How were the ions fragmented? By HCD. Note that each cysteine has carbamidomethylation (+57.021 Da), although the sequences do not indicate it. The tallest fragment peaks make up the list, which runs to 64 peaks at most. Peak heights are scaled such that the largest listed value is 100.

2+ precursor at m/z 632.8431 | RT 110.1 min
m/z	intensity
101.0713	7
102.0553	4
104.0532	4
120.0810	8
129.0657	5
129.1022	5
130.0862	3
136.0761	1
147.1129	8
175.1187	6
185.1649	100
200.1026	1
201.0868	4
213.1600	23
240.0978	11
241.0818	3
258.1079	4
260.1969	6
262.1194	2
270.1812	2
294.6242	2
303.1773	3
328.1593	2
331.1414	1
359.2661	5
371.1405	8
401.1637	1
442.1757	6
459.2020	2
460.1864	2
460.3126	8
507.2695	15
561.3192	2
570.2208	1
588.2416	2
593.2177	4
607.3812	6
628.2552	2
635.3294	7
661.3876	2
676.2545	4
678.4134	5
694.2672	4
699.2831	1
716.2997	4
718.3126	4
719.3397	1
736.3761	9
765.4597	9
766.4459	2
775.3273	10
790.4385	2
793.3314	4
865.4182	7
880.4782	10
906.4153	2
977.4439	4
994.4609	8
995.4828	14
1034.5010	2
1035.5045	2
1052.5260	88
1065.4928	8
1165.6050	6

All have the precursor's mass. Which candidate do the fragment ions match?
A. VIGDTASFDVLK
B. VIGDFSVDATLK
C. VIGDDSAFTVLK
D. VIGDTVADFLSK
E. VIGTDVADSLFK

C, i.e. VIGDDSAFTVLK. A count of matched b and y ions gives 9 for A, 7 for B, 12 for C, 6 for D and 5 for E.

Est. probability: 0.99
Peak annotations:
Imm-F 120.0810
y1-18 129.1022
y1-17 130.0862
y1 147.1129
a2 185.1649
b2 213.1600
y2 260.1969
b3 270.1812
y3 359.2661
internal IGDD 401.1637
y4 460.3126
y5 607.3812
y6-17 661.3876
y6 678.4134
y8 880.4782
b9 906.4153
y10-17 1035.5045
y10 1052.5260
y11 1165.6050